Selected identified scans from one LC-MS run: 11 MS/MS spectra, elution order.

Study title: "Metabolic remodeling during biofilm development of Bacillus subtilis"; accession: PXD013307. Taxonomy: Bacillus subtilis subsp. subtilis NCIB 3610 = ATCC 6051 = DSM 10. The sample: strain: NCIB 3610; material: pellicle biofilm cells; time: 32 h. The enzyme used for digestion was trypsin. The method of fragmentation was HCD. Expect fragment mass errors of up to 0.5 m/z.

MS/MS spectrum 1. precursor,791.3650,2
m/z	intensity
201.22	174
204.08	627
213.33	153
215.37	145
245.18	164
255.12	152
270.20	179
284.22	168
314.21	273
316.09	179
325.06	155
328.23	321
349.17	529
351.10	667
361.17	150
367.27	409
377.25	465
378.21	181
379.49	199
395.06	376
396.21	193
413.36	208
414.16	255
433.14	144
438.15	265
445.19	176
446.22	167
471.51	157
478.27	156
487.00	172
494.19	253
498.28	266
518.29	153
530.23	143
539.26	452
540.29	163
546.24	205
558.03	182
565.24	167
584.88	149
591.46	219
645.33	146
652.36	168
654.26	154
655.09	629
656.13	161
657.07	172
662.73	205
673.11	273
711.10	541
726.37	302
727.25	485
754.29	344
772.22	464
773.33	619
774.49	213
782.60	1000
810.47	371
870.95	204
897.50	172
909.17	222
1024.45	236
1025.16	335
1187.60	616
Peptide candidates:
1. EAGHYDVVGDTSFGK (firm)
Protein: Carboxy-terminal processing protease CtpB (ctpB, O35002); Residues the ladder does not order: A2-G3, G14-K15
Fragment ions:
| m/z | ion |
|---|---|
| 204.08 | y2 |
| 351.10 | y3 |
| 438.15 | y4 |
| 539.26 | y5 |
| 654.26 | y6 |
| 711.10 | y7 |
| 810.47 | y8 |
| 1024.45 | y10 |
| 1187.60 | y11 |
| 662.73 | y12(2+) |
| 727.25 | y14(2+) |
| 395.06 | b4 |
| 558.03 | b5 |
| 673.11 | b6 |
| 772.22 | b7 |
| 655.09 | b6-18 |
| 530.23 | a5 |
| 782.60 | prec-18(2+) |
| 540.29 | y5 isotope |
| 656.13 | b6-18 isotope |

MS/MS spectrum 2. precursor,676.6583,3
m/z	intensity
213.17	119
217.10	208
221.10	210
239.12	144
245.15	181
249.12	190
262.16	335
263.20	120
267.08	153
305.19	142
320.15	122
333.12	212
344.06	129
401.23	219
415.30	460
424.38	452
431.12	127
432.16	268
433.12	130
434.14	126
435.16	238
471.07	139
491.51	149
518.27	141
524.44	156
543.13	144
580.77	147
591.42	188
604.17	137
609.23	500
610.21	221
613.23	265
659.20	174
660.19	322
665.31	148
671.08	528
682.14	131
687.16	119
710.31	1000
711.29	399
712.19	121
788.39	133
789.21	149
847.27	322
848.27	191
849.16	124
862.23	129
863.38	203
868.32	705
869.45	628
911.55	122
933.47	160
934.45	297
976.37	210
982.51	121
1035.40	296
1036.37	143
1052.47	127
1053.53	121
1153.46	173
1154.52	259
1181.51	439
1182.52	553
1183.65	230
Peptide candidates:
1. WAERLPDIAEHTSSMER (firm)
Protein: Ribonuclease R (rnr, O32231); Residues the ladder does not order: W1-R4, L5-D7, E16-R17
Fragment ions:
| m/z | ion |
|---|---|
| 435.16 | y3 |
| 609.23 | y5 |
| 305.19 | y5(2+) |
| 710.31 | y6 |
| 847.27 | y7 |
| 424.38 | y7(2+) |
| 976.37 | y8 |
| 524.44 | y9(2+) |
| 580.77 | y10(2+) |
| 543.13 | b4 |
| 868.32 | b7 |
| 491.51 | b8(2+) |
| 1052.47 | b9 |
| 1181.51 | b10 |
| 591.42 | b10(2+) |
| 660.19 | b11(2+) |
| 863.38 | b15(2+) |
| 788.39 | b14-18(2+) |
| 610.21 | y5 isotope |
| 711.29 | y6 isotope |
| 848.27 | y7 isotope |

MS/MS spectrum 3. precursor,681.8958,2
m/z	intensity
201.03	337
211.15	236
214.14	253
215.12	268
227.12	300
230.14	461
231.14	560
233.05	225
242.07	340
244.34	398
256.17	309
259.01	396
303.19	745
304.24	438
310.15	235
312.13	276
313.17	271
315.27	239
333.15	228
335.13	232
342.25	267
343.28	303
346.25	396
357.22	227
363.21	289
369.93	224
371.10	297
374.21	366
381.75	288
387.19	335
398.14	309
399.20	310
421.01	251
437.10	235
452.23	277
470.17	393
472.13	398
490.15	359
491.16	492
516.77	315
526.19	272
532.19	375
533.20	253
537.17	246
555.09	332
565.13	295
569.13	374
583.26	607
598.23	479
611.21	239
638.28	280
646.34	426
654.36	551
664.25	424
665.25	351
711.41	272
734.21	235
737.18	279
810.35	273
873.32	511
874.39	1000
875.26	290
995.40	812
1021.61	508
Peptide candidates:
1. ITKFPMISVGAAK (good)
Protein: Putative peptide biosynthesis protein YydG (yydG, Q45595); Residues the ladder does not order: I1-T2, P5-I7, S8-V9, G10-K13
Fragment ions:
| m/z | ion |
|---|---|
| 346.25 | y4 |
| 532.19 | y6 |
| 873.32 | y9 |
| 437.10 | y9(2+) |
| 215.12 | b2 |
| 343.28 | b3 |
| 490.15 | b4 |
| 472.13 | b4-18 |
| 569.13 | b5-18 |
| 315.27 | a3 |

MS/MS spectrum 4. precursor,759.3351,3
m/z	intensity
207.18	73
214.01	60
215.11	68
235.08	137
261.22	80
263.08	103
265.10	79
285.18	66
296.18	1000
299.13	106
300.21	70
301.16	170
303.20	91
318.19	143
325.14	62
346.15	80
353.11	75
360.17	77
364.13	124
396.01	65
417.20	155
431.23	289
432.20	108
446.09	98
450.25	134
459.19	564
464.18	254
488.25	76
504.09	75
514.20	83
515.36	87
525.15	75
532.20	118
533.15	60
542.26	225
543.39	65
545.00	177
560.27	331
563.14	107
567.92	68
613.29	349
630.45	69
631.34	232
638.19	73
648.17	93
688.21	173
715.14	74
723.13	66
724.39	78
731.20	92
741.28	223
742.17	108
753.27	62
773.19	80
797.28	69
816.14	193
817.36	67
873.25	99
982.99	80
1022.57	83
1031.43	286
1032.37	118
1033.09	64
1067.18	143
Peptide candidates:
1. M[Oxidation]DDSAPYIGANDAWDLGYTGK (good)
Protein: Minor extracellular protease Vpr (vpr, P29141); Residues the ladder does not order: M1-D2, D3-Y7, I8-N11, D12-D15, G17-K21
Fragment ions:
| m/z | ion |
|---|---|
| 525.15 | y5 |
| 638.19 | y6 |
| 563.14 | y10(2+) |
| 741.28 | y14(2+) |
| 263.08 | b2 |
| 450.25 | y4-18 |
| 360.17 | b3-18 |
| 235.08 | a2 |

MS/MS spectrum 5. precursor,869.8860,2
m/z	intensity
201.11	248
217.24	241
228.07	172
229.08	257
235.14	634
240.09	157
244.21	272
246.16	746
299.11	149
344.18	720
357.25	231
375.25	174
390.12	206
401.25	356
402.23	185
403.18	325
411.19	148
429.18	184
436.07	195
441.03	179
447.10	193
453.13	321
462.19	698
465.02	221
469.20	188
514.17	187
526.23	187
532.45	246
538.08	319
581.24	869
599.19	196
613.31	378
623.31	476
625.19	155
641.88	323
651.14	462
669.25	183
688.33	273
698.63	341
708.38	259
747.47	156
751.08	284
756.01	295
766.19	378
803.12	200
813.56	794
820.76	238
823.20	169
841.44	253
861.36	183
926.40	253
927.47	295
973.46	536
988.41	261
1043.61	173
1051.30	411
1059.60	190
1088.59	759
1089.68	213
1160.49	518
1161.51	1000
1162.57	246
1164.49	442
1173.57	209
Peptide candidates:
1. [Gln->pyro-Glu]-QQYYNAFNQYNFR (good)
Protein: Toxin YokI (yokI, O31998); Residues the ladder does not order: Q1-Q2, N8-Q9, N11-R13
Fragment ions:
| m/z | ion |
|---|---|
| 436.07 | y3 |
| 599.19 | y4 |
| 841.44 | y6 |
| 988.41 | y7 |
| 1059.60 | y8 |
| 1173.57 | y9 |
| 240.09 | b2 |
| 403.18 | b3 |
| 581.24 | y4-18 |
| 375.25 | a3 |

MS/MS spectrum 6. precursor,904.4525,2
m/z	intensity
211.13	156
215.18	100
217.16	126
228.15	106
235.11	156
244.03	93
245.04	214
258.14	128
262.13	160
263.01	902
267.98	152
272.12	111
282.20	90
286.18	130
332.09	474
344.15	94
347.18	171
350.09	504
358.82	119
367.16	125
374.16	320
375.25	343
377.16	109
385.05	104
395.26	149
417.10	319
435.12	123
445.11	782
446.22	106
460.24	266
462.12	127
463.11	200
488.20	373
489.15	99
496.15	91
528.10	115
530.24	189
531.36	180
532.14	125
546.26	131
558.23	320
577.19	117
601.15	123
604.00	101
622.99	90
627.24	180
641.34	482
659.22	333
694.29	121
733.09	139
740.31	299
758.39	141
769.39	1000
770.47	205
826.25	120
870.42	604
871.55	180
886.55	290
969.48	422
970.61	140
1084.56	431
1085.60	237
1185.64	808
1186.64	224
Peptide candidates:
1. M[Oxidation]DSLC[Carbamidomethyl]TDVTPAIILSR (firm)
Protein: HPr kinase/phosphorylase (hprK, O34483); Residues the ladder does not order: M1-D2, P10-I12, S15-R16
Fragment ions:
| m/z | ion |
|---|---|
| 262.13 | y2 |
| 375.25 | y3 |
| 488.20 | y4 |
| 769.39 | y7 |
| 870.42 | y8 |
| 969.48 | y9 |
| 1084.56 | y10 |
| 1185.64 | y11 |
| 263.01 | b2 |
| 350.09 | b3 |
| 463.11 | b4 |
| 244.03 | y2-18 |
| 332.09 | b3-18 |
| 445.11 | b4-18 |
| 435.12 | a4 |
| 245.04 | y2-17 or b2-18 |
| 446.22 | b4-18 isotope |
| 489.15 | y4 isotope |
| 770.47 | y7 isotope |
| 871.55 | y8 isotope |
| 970.61 | y9 isotope |
| 1085.60 | y10 isotope |
| 1186.64 | y11 isotope |

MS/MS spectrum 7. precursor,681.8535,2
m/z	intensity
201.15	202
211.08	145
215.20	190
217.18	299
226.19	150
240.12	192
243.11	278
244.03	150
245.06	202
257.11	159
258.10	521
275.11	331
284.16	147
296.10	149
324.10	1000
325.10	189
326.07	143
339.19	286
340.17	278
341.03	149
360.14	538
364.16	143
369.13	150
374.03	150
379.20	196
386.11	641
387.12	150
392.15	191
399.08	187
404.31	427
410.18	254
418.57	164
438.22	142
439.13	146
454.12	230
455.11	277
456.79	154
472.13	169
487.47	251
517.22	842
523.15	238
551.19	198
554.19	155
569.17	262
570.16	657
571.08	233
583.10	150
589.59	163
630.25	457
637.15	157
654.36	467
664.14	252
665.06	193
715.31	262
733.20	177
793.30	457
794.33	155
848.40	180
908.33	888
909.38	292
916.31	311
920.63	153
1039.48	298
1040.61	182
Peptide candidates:
1. [Gln->pyro-Glu]-QVLMDYIIEQK (firm)
Protein: Trifunctional nucleotide phosphoesterase protein YfkN (yfkN, O34313); Residues the ladder does not order: Q1-V2, Q10-K11
Fragment ions:
| m/z | ion |
|---|---|
| 275.11 | y2 |
| 404.31 | y3 |
| 517.22 | y4 |
| 630.25 | y5 |
| 793.30 | y6 |
| 908.33 | y7 |
| 1039.48 | y8 |
| 211.08 | b2 |
| 324.10 | b3 |
| 455.11 | b4 |
| 570.16 | b5 |
| 733.20 | b6 |
| 257.11 | y2-18 |
| 258.10 | y2-17 |
| 386.11 | y3-18 |
| 438.22 | b4-17 |
| 715.31 | b6-18 |
| 296.10 | a3 |
| 571.08 | b5 isotope |
| 794.33 | y6 isotope |
| 909.38 | y7 isotope |
| 1040.61 | y8 isotope |

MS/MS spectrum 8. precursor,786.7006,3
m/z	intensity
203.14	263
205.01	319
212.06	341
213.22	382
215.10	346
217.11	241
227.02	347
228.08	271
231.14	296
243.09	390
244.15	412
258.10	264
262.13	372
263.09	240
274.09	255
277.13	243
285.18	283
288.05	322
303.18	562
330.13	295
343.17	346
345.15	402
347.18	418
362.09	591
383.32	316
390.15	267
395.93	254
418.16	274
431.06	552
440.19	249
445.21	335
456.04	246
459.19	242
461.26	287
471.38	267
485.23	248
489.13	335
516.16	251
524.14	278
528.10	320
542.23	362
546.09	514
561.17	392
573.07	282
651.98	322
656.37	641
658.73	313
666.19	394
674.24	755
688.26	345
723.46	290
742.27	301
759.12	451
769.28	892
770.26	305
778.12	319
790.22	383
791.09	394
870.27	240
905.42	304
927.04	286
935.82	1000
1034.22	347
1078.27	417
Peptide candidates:
1. GFGGAVC[Carbamidomethyl]TFDQALEDMLQDRK (firm)
Protein: HTH-type transcriptional repressor CutR (cutR, P94433); Residues the ladder does not order: G1-F2, G4-A5, C7-D10, Q11-L13, R20-K21
Fragment ions:
| m/z | ion |
|---|---|
| 303.18 | y2 |
| 418.16 | y3 |
| 546.09 | y4 |
| 330.13 | y5(2+) |
| 790.22 | y6 |
| 905.42 | y7 |
| 1034.22 | y8 |
| 674.24 | y11(2+) |
| 935.82 | y15(2+) |
| 205.01 | b2 |
| 262.13 | b3 |
| 390.15 | b5 |
| 489.13 | b6 |
| 285.18 | y2-18 |

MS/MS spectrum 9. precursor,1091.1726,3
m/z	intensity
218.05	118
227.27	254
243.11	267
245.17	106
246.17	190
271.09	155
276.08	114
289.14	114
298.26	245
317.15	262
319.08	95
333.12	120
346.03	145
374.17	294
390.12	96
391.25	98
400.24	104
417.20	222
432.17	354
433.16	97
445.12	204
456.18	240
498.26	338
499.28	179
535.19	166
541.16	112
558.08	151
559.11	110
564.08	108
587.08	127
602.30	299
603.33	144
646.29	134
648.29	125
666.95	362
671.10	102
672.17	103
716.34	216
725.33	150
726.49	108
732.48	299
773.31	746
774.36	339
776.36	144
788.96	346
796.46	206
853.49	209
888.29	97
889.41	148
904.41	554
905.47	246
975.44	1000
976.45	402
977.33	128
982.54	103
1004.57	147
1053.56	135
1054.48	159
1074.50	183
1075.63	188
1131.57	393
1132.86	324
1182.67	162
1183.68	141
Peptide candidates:
1. IIAFGDEDNDLEMLEFAGC[Carbamidomethyl]GVAMGNGIDAVK (good)
Protein: 5-amino-6-(5-phospho-D-ribitylamino)uracil phosphatase YitU (yitU, P70947); Residues the ladder does not order: F4-E12, M13-L14, F16-G18, V21-A22, G26-I27, V30-K31
Fragment ions:
| m/z | ion |
|---|---|
| 246.17 | y2 |
| 317.15 | y3 |
| 432.17 | y4 |
| 602.30 | y6 |
| 716.34 | y7 |
| 773.31 | y8 |
| 904.41 | y9 |
| 1074.50 | y11 |
| 1131.57 | y12 |
| 646.29 | y13(2+) |
| 227.27 | b2 |
| 298.26 | b3 |
| 666.95 | b12(2+) |
| 788.96 | b14(2+) |
| 853.49 | b15(2+) |
| 417.20 | a4 |
| 975.44 | y10 or b9 |
| 433.16 | y4 isotope |
| 603.33 | y6 isotope |
| 774.36 | y8 isotope |
| 905.47 | y9 isotope |

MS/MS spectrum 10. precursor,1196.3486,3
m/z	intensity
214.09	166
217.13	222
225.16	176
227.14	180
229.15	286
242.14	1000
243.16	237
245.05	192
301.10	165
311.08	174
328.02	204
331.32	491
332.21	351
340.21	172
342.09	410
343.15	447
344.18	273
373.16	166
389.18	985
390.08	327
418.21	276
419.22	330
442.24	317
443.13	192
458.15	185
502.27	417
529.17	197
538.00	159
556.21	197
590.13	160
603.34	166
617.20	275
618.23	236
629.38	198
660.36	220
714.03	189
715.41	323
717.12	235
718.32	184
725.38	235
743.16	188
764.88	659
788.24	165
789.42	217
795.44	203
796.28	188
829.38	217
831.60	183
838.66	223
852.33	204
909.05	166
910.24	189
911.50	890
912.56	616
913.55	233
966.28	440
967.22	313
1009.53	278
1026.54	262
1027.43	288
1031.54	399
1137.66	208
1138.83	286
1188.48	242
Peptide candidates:
1. IQFISAVLHKPELLILDEPFSGLDPVNVELLK (firm)
Protein: Uncharacterized ABC transporter ATP-binding protein YhaQ (yhaQ, C0SPB4); Residues the ladder does not order: I1-Q2, I4-A6, V7-H9, P11-L14, E18-L23, P25-V26, N27-E29, L30-K32
Fragment ions:
| m/z | ion |
|---|---|
| 373.16 | y3 |
| 715.41 | y6 |
| 911.50 | y8 |
| 1026.54 | y9 |
| 242.14 | b2 |
| 389.18 | b3 |
| 660.36 | b6 |
| 1009.53 | b9 |
| 1137.66 | b10 |
| 795.44 | b14(2+) |
| 909.05 | b16(2+) |
| 966.28 | b17(2+) |
| 214.09 | a2 |
| 502.27 | y4 or b4 |
| 390.08 | b3 isotope |
| 912.56 | y8 isotope |

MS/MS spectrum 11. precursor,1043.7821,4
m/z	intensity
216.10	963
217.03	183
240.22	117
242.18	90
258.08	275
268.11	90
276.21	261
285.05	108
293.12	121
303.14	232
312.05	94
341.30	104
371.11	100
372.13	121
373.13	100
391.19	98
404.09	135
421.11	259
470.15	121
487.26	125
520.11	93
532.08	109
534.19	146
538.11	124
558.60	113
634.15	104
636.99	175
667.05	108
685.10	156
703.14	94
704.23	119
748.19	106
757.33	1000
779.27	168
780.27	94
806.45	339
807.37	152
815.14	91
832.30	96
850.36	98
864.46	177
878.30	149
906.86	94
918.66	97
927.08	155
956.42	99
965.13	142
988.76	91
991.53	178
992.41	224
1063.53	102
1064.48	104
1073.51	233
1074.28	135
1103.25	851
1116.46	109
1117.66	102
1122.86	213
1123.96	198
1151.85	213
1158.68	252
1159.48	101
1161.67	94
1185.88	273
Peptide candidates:
1. SQSSNDTFPTAMHVAAVLAVYEQLVPALDQLRNTLDEK (good)
Protein: Fumarate hydratase class II (fumC, P07343); Residues the ladder does not order: S1-Q2, S4-A19, V20-E22, Q23-L24, P26-D29, Q30-L35, E37-K38
Fragment ions:
| m/z | ion |
|---|---|
| 276.21 | y2 |
| 391.19 | y3 |
| 1116.46 | y9 |
| 757.33 | y13(2+) |
| 806.45 | y14(2+) |
| 927.08 | y16(2+) |
| 1122.86 | y19(2+) |
| 216.10 | b2 |
| 303.14 | b3 |
| 965.13 | b19(2+) |
| 285.05 | b3-18 |
| 372.13 | b4-18 |
| 850.36 | b8-17 |
| 487.26 | y4-17 or b5-17 |